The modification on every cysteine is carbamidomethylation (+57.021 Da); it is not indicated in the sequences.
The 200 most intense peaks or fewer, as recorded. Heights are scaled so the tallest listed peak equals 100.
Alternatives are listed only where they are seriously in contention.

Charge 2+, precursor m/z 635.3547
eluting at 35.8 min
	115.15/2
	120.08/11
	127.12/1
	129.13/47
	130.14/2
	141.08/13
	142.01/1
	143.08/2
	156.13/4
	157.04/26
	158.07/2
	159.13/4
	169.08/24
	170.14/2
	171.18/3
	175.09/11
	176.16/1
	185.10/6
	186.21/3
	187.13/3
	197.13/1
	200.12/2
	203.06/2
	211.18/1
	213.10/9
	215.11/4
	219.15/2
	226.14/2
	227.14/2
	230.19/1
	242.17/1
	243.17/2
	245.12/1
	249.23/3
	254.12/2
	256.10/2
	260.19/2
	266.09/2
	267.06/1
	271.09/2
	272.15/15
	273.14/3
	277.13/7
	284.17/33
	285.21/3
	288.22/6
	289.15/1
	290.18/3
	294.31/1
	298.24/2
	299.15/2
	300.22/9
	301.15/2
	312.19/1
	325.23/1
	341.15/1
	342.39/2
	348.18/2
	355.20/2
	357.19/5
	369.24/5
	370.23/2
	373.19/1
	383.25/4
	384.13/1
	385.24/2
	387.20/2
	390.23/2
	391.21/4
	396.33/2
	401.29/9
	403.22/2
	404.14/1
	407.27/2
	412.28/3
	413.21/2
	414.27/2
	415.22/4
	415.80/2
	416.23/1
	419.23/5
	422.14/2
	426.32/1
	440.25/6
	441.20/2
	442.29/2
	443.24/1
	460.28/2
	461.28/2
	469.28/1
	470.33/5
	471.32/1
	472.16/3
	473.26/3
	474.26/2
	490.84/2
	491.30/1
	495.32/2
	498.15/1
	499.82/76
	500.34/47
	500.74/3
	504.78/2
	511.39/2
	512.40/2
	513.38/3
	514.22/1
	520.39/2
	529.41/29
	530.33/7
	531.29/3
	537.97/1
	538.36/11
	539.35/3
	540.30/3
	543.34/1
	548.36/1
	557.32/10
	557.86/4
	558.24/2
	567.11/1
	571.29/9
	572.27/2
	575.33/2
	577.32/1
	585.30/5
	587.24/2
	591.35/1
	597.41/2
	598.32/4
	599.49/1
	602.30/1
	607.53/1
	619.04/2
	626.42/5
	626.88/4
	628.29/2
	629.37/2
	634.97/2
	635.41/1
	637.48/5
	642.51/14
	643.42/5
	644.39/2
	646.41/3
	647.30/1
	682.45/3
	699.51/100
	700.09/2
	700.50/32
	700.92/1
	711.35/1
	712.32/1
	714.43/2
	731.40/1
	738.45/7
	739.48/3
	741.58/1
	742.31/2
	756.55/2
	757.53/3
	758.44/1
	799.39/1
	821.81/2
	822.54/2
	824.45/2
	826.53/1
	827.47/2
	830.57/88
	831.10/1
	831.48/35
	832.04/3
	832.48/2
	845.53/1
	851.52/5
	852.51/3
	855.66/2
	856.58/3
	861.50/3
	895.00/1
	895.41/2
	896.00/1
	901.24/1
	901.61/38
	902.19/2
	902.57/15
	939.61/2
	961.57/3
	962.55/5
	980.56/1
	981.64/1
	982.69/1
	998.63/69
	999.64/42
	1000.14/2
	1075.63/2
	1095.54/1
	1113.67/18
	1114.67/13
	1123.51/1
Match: GVDPAMGIQLLR
Reliability: 0.99
Modified residues: none
Molecular formula: C55H96N16O16S
Bonds covered: 10 of 11
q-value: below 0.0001
Protein's organism: Nitrosopumilus maritimus
Order not shown by the fragments: G1-V2
Marked peaks:
  699.51 y6
  830.57 y7
  499.82 y9++
  998.63 y9
  129.13 a2
  999.64 y9 iso1
  901.61 y8
  529.41 y4
  157.04 b2
  1113.67 y10
  272.15 b3
  642.51 y5
  1114.67 y10 iso1
  175.09 y1
  557.32 y10++
  571.29 b6
  401.29 y3
  530.33 y4 iso1
  440.25 b5
  288.22 y2
  369.24 b4
  851.52 b9-H2O
  643.42 y5 iso1
  412.28 a5
  682.45 y6-NH3
  512.40 y4-NH3
  628.29 b7
  572.27 b6 iso1
  441.20 b5 iso1
  370.23 b4 iso1

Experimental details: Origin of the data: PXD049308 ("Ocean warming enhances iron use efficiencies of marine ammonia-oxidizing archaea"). Sample organism: Nitrosopumilus maritimus SCM1. The study asks how growth temperature and iron availability interact to shape iron requirements and iron use efficiency in the marine ammonia-oxidizing archaeon Nitrosopumilus maritimus SCM1. Cultures were grown at 23, 27 and 32 °C under low-iron (250 nM) and high-iron (1.25 µM) conditions, and whole-cell proteomes were compared. Experimental condition: strain: SCM1; material: whole cells; medium: trace metal clean medium with 1 mM ammonia. The sample was digested using trypsin. The instrument in this experiment was Orbitrap Fusion. The fragment scans are low resolution (about ±0.5 m/z).